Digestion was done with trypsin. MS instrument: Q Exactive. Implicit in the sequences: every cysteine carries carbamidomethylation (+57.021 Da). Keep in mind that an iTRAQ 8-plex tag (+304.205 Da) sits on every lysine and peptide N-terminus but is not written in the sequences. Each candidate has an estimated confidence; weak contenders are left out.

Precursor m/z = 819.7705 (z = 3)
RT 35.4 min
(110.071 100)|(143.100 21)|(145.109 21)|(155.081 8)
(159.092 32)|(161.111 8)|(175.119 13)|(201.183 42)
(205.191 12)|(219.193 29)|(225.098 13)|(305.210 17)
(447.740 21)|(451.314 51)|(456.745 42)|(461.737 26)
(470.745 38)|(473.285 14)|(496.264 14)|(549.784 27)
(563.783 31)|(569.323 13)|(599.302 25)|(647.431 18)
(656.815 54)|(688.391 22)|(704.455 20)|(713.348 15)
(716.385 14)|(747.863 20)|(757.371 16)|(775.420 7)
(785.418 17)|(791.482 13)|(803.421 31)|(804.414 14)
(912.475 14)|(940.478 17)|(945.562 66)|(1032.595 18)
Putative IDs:
1. TYFSHWADLSPGSGPVK - 0.99
Modified residues: only the fixed ones
Chemical formula: C100[13C]14H169N27[15N]2O31
Calculated mass: 2456.2950 Da
Precursor error: -2.2 ppm
Share of listed intensity explained: 70%
Cleavages seen: 13 of 16
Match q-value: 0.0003
Source protein: Hemoglobin subunit alpha (Q8JH84)
Protein positions: 42-58
Order not shown by the fragments: T1-Y2, P11-G12, P15-V16
Peak annotations: 110.071 -> Imm-H; 155.081 -> PG internal; 159.092 -> Imm-W; 225.098 -> SH internal; 305.210 -> intact tag; 451.314 -> y1; 461.737 -> b5-18(2+); 470.745 -> b5(2+); 473.285 -> y7(2+); 563.783 -> b6(2+); 569.323 -> b2; 599.302 -> b7(2+); 647.431 -> y3; 656.815 -> b8(2+); 688.391 -> a3; 704.455 -> y4; 713.348 -> b9(2+); 716.385 -> b3; 747.863 -> b10-18(2+); 785.418 -> b4-18; 791.482 -> y5; 803.421 -> b4; 940.478 -> b5; 945.562 -> y7; 1032.595 -> y8